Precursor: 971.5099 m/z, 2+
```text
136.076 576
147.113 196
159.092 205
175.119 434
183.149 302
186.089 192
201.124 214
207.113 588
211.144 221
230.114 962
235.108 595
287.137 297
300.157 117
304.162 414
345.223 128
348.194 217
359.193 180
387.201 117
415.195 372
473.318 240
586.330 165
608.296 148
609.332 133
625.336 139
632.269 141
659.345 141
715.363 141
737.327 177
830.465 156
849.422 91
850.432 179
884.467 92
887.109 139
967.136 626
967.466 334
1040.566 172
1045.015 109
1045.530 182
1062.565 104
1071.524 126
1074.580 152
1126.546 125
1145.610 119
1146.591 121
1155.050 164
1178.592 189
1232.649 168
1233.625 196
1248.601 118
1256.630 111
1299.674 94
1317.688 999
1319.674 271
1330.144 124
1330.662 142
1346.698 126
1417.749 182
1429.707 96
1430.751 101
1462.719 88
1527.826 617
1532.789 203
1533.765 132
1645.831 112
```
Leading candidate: TQGQPLPGTVLIENLCMK (0.99)
Monoisotopic mass: 1941.0064 Da
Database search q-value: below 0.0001
Protein match: ATP-dependent DNA helicase DDX11 (Ddx11, Q6AXC6)
Observed mass: 1941.005 Da
Residues whose order the peaks leave open: T1-Q2, P7-T9, V10-L11, N14-M17
Peak assignments:
- y12, 1317.69
- b2, 230.11
- y14, 1527.83
- b4, 415.20
- b3, 287.14
- y1, 147.11
- y9-NH3, 1045.53
- y7, 850.43
- y6, 737.33
- b11-H2O, 1074.58
- y5, 608.30
- y12²⁺, 659.35
- b6, 625.34
- y10-NH3, 1146.59
- y10-H2O, 1145.61
- a4, 387.20
- y9, 1062.57
- y13, 1430.75
- y12-H2O, 1299.67
Likely co-fragmented peptide: SFLADAGYGEQELDANSALMELDKGLR, 3+, precursor 971.80. Ions: y1 175.12, b2 235.11, y3 345.22, b3 348.19, y4 473.32, y13 1417.75

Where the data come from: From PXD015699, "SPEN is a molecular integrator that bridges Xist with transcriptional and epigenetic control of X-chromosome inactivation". The sample material stems from Mus musculus. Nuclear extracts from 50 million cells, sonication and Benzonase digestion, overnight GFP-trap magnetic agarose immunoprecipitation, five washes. Conditions of this sample: material: nuclear extract; extract: GFP-trap immunoprecipitate. Protease used: trypsin. Spectra were acquired by HCD fragmentation; the instrument was Q Exactive HF-X.